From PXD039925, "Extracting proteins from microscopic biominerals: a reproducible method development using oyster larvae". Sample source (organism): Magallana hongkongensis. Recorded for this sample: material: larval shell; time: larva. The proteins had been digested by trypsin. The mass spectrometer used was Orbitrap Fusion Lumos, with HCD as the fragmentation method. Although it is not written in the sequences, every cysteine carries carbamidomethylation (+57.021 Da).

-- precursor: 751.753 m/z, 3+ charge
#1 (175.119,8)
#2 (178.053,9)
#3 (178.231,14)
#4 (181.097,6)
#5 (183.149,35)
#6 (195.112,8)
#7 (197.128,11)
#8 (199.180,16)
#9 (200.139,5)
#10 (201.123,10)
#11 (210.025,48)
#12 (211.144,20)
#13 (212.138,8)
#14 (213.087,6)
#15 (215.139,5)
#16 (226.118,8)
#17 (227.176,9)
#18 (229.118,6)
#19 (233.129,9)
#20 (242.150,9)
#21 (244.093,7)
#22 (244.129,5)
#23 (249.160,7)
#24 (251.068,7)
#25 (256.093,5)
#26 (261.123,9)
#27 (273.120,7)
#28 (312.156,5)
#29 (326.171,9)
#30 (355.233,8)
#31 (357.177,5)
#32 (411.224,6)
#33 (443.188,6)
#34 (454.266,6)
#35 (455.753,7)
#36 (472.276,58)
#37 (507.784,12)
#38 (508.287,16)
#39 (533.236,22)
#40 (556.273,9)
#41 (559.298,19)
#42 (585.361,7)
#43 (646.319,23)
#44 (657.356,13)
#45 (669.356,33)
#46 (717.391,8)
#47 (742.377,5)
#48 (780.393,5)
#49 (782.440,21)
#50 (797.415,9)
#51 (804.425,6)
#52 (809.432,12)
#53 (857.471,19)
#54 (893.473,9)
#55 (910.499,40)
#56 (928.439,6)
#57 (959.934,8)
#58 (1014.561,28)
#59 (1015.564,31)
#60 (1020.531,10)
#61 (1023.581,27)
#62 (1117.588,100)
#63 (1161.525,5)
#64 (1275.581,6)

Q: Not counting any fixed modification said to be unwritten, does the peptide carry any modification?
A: No, nothing to report.

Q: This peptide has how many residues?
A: 20 residues.

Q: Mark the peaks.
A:
y4 472.276
y5 585.361
y8 857.471
y9 1020.531
y10 1117.588
y10^2 559.298
b2 227.176
b3 355.233
b6 669.356
b7 782.440
b8 910.499
b9 1023.581
y2-18 244.129
y4-18 454.266
b8-17 893.473
a2 199.180
int IP-28 183.149
int DI-28 201.123
int IP 211.144
int DI 229.118
int PY-28 233.129
int IQ 242.150
int QD 244.093
int PY 261.123
int SNA 273.120
int PLD 326.171
int QDI 357.177
int QAQD 443.188
int PYSNA 533.236
int PYSNAI 646.319

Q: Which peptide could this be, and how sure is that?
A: IIQAQDIQLIPYSNAIPLDK
Conf.: 99%
Next best: none found

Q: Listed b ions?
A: b2, b3, b6, b7, b8 and b9.

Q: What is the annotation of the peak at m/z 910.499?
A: That's b8 at m/z 910.499, in other words the first 8 residues (IIQAQDIQ), charge 1+.

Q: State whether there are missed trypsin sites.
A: Missed cleavages: none.

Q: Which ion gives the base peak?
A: At m/z 1117.588 the ion is y10, which denotes the last 10 residues (PYSNAIPLDK), charge 1+.